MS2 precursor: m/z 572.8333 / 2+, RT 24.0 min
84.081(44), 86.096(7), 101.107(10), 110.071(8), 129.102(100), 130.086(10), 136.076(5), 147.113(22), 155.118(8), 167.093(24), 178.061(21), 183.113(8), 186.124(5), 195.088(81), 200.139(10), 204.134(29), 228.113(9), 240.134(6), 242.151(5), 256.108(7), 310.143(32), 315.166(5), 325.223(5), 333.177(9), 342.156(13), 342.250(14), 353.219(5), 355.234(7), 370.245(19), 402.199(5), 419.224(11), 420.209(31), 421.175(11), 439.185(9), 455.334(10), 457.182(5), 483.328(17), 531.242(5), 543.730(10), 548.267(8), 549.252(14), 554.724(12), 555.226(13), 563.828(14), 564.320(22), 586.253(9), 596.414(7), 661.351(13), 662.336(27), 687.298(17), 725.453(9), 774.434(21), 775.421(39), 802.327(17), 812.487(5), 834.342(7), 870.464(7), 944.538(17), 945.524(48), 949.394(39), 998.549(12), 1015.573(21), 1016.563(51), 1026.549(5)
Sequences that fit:
#1 KAGIILESQ(deam)GK | 99%
Bond coverage: 9 of 10
Residues the ladder does not order: G3-I4
Ions assigned: 147.113 y1; 204.134 y2; 333.177 y3; 420.209 y4; 549.252 y5; 662.336 y6; 775.421 y7; 945.524 y9; 1016.563 y10; 200.139 b2; 370.245 b4; 483.328 b5; 596.414 b6; 725.453 b7; 812.487 b8; 998.549 b10; 129.102 y1-H2O; 130.086 y1-NH3; 186.124 y2-H2O; 315.166 y3-H2O; 402.199 y4-H2O; 531.242 y5-H2O; 183.113 b2-NH3; 240.134 b3-NH3; 353.219 b4-NH3; 101.107 a1; 342.250 a4; 455.334 a5; 563.828 precursor-H2O++; 564.320 precursor-NH3++; 242.151 internal AGI; 355.234 internal AGII; 84.081 imm(K-NH3); 86.096 imm(L/I)

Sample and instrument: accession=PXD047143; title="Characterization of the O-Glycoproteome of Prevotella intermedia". The sample originates from Prevotella intermedia ATCC 25611 = DSM 20706. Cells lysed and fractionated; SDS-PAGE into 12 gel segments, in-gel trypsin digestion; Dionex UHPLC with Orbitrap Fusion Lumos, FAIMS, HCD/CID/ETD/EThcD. Experimental condition: strain: ATCC 25611. The proteins were cleaved with trypsin. Data were collected on Orbitrap Fusion Lumos.